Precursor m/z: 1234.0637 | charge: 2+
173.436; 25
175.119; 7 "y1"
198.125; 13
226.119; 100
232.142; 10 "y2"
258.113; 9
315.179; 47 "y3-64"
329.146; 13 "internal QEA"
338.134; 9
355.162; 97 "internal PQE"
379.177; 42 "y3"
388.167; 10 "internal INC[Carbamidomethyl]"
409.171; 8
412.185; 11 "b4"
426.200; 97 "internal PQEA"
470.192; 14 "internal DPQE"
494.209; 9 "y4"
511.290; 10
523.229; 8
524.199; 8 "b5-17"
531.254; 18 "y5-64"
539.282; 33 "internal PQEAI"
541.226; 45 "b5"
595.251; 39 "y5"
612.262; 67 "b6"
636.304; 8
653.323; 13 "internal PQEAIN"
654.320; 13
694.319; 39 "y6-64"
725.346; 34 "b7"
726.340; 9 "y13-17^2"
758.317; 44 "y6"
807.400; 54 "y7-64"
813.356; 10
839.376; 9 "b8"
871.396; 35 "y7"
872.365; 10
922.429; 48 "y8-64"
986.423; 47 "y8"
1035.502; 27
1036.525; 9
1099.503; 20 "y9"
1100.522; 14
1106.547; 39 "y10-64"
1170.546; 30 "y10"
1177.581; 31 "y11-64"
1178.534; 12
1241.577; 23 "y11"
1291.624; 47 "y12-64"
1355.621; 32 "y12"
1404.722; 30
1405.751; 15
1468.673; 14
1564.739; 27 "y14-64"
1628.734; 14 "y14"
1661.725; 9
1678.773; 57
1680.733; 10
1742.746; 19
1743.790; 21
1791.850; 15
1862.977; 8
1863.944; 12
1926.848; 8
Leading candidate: ADPQEAINC[Carbamidomethyl]LNAAIDIYTDM[Oxidation]GR
Confidence: 99%
Also possible: none close
Mass error: -1.1 ppm
Matched intensity: 70%
Bond coverage: 17 of 21
Protein match: Beta-soluble NSF attachment protein (Napb, P28663)
Protein positions: 95-116
Protein's organism: Mus musculus
Measured neutral mass: 2466.113 Da

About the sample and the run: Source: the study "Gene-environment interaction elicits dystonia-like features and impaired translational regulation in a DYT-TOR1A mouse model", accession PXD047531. The sample is from Mus musculus. Sample conditions: material: cerebral cortex; treatment: naive (no nerve injury); fraction: 5. Proteins were proteolysed with trypsin. Fragmentation: HCD; instrument: Orbitrap Fusion.